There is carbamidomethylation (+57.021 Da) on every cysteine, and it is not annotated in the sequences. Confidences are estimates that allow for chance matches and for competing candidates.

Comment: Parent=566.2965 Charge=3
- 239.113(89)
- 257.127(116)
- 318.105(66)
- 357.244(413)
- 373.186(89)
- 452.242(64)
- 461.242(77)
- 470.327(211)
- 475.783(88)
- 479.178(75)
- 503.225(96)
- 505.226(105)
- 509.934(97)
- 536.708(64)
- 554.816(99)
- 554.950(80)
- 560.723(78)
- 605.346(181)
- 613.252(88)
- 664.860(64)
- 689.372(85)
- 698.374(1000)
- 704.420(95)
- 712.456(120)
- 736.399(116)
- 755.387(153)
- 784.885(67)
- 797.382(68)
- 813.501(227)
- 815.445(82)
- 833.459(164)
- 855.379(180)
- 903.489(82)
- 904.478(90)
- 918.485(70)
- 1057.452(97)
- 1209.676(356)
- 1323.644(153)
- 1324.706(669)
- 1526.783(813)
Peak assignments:
m/z 357.24: y3
m/z 470.33: y4
m/z 712.46: y6
m/z 813.50: y7
m/z 475.78: y8^2+
m/z 554.82: y10^2+
m/z 1209.68: y11
m/z 605.35: y11^2+
m/z 1324.71: y12
m/z 698.37: y13^2+
m/z 1526.78: y14
m/z 373.19: b4
m/z 689.37: y13-H2O^2+
m/z 755.39: y14-NH3^2+
m/z 239.11: int. HT
Best candidate: GLMADTTGHTIELPIK (high, 99%)
PTMs: none; Calculated monoisotopic mass: 1695.8866 Da; Precursor error: -11.1 ppm; Backbone bonds with an ion: 10 of 15; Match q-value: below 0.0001; Neutral mass: 1695.868 Da; Order not shown by the fragments: G1-L2, T7-G8, I11-E12, P14-K16

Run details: Digestion: trypsin.